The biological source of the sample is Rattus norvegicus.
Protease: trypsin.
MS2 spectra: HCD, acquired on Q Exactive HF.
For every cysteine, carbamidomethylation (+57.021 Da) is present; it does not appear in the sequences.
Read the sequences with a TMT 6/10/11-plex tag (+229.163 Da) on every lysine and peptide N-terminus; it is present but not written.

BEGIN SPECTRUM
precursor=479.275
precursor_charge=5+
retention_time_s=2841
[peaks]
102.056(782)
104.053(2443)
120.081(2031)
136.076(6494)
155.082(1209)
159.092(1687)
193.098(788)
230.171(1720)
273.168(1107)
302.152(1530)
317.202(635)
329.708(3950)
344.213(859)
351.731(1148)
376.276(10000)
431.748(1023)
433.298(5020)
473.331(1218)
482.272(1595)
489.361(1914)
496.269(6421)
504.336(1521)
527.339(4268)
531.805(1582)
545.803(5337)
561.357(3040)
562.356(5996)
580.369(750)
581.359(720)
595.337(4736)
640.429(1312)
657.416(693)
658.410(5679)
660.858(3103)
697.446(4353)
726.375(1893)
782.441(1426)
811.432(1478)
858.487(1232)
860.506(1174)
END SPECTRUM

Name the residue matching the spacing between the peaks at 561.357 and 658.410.
The distance between the peaks is 97.053, which fits the residue mass of proline (P), 97.053.

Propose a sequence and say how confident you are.
KDCEVVMMIGLPGAGK
Estimated confidence: 99%
Close rivals: nothing close

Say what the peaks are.
ion	m/z
imm E	102.056
imm M	104.053
int(PG)	155.082
tag ion	230.171
int(MIG)	302.152
y5^2+	329.708
b2^2+	351.731
y1	376.276
b3^2+	431.748
y2	433.298
b4^2+	496.269
y3	504.336
b5^2+	545.803
y4	561.357
b6^2+	595.337
y5	658.410
b7^2+	660.858
b8^2+	726.375
b10^2+	811.432

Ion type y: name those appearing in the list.
y1, y2, y3, y4 and y5.

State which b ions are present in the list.
b2, b3, b4, b5, b6, b7, b8 and b10.

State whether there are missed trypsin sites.
1, C-terminal to K1.